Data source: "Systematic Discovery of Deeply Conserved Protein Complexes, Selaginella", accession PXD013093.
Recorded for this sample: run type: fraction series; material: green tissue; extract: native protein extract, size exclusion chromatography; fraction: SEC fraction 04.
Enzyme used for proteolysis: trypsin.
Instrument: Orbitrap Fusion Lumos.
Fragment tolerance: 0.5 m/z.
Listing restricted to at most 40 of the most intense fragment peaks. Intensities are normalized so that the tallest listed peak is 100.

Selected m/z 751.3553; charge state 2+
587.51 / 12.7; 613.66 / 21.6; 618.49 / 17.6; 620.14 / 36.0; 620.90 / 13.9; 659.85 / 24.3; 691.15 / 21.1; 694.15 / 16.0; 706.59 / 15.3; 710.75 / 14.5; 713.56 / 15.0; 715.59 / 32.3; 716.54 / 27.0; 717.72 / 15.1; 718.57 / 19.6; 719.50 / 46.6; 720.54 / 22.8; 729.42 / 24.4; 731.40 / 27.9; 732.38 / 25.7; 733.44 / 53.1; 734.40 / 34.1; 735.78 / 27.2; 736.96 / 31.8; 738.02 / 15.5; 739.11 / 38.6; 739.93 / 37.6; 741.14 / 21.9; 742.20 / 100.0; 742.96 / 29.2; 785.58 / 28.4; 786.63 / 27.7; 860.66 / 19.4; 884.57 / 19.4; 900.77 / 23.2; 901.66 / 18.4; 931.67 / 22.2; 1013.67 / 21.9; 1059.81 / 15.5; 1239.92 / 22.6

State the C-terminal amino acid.
K, lysine.

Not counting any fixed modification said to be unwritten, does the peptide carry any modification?
No, none.

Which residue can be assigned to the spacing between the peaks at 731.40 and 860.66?
The match is glutamate (E): gap 129.26, residue mass 129.04.

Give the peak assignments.
618.49 y5 | 731.40 y6 | 860.66 y7 | 931.67 y8 | 1059.81 y9 | 694.15 y12^2 | 884.57 b8 | 1013.67 b9 | 713.56 y6-H2O | 742.20 precursor-H2O^2

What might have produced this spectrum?
DPETQAELEVQDK
Estimated confidence: secure, 99%
Other candidates: none in contention

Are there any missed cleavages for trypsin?
Zero missed sites.